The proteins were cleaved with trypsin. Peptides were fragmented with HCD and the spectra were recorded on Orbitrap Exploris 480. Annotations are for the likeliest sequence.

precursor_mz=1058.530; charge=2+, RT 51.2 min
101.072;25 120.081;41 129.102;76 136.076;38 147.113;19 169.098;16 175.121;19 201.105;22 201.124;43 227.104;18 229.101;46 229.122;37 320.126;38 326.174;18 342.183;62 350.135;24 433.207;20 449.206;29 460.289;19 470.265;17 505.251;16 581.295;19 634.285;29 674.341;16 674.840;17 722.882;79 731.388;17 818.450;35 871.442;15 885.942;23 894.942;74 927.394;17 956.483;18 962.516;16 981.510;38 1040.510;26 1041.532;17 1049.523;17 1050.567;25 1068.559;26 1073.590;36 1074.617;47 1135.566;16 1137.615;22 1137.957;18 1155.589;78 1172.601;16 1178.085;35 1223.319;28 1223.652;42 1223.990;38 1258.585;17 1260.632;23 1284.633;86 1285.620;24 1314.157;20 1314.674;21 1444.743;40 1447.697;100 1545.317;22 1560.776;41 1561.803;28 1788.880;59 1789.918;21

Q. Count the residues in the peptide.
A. Residue count: 18.

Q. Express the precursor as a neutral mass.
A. (m/z − 1.00728) × 2 = 2115.045 Da.

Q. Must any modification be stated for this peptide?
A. No reportable modification.

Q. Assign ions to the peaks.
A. 175.121 = y1 +R; 460.289 = y4 +TAL; 818.450 = y7 +TAW; 981.510 = y8 +Y; 1068.559 = y9 +S; 1155.589 = y10 +S; 1284.633 = y11 +E; 1447.697 = y12 +Y; 1560.776 = y13 +L; 1788.880 = y15 +PM; 894.942 = y15(2+); 229.122 = b2 +DL; 885.942 = y15-H2O(2+); 201.124 = a2; 1049.523 = precursor-H2O(2+); 505.251 = int(PMLY); 136.076 = imm. Y

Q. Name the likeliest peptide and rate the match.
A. DLVPMLYESSYTAWTALR
Confidence: firm, 99%
Not ruled out: nothing close

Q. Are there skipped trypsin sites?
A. No missed cleavages.

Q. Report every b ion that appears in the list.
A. b2.